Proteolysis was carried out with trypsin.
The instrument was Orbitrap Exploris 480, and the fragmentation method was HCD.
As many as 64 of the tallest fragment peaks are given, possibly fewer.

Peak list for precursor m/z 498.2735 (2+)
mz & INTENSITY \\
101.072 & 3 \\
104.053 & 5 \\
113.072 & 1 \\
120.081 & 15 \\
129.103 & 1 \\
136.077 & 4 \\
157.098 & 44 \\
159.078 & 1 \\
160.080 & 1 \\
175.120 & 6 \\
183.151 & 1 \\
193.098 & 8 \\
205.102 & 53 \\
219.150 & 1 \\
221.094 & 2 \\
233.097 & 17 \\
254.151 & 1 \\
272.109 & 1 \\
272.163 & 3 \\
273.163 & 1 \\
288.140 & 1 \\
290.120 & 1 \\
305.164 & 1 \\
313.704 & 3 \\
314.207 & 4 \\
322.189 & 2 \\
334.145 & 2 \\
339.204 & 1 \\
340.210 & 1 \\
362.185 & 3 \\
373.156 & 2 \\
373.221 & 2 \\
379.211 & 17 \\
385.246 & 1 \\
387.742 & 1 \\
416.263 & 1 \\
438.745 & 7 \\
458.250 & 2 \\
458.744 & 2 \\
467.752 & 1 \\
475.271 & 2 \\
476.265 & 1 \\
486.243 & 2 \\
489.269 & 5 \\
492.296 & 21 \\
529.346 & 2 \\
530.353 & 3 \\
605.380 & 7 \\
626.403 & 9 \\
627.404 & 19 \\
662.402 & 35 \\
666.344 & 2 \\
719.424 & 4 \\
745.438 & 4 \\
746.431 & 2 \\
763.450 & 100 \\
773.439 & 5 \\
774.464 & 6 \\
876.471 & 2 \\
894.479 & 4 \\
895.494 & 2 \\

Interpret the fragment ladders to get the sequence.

Since the precursor at m/z 498.2735 has charge 2+, its neutral mass is 994.532 Da.

y-ion series, C-terminus onward, starting at 19.018 (water plus a proton):
y1 175.120: +156.102 = R
y2 322.189: +147.069 = F
y3 379.211: +57.022 = G
y4 492.296: +113.085 = L/I
y5 605.380: +113.084 = L/I
y6 662.402: +57.022 = G
y7 763.450: +101.048 = T
From the final y ion to the whole peptide (MH+): 232.09 = tentatively M + T, order unknown

b series from the N-terminal end, starting value H+ (1.007):
b2 233.097: +232.090 = tentatively M + T, order unknown
b3 334.145: +101.048 = T

The steps fix {232.090}TGLLGFR, where a mass stands for residues that they leave open. L = Leu or Ile.

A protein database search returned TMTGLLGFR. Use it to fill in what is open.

TM weighs 232.088, for the gap of 232.090.
Total: 994.527 Da calculated, 994.532 Da from the precursor.

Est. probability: 0.99
Fragment annotation: 104.053 [M immonium], 120.081 [F immonium], 159.078 [int. TG], 175.120 [y1], 205.102 [a2], 233.097 [b2], 254.151 [int. TGL-H2O], 272.109 [int. MTG-H2O], 272.163 [int. TGL], 290.120 [int. MTG], 305.164 [y2-NH3], 322.189 [y2], 334.145 [b3], 362.185 [y3-NH3], 373.156 [b4-H2O], 373.221 [y7-H2O^2], 379.211 [y3], 385.246 [int. TGLL], 438.745 [y8-H2O^2], 475.271 [y4-NH3], 486.243 [b5-H2O], 489.269 [precursor-H2O^2], 492.296 [y4], 605.380 [y5], 662.402 [y6], 745.438 [y7-H2O], 763.450 [y7]